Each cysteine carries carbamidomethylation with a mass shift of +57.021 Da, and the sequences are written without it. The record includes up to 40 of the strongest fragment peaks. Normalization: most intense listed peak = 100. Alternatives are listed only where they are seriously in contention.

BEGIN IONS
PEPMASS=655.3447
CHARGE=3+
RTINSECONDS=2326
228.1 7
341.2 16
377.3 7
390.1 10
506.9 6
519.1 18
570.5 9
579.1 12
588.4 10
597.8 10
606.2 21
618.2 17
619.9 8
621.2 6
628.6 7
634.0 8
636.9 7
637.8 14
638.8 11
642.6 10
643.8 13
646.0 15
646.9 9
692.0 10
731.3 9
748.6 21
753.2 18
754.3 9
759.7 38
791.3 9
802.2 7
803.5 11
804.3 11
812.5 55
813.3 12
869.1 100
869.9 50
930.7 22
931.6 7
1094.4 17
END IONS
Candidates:
#1 NLLQQEEERAPATSHLK: 90%
Chemical formula: C83H138N26O29
Ions assigned:
228.1 → b(2)
341.2 → b(3)
377.3 → y(7)++
606.2 → b(10)++
619.9 → y(11)++
646.0 → b(11)-H2O++
748.6 → y(13)++
753.2 → y(7)
754.3 → y(7) isotope
803.5 → y(14)-H2O++
812.5 → y(14)++
869.1 → y(15)++

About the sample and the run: Proteins were cut into peptides with trypsin. Fragmentation: CID. MS2 resolution: low (0.5 m/z tolerance).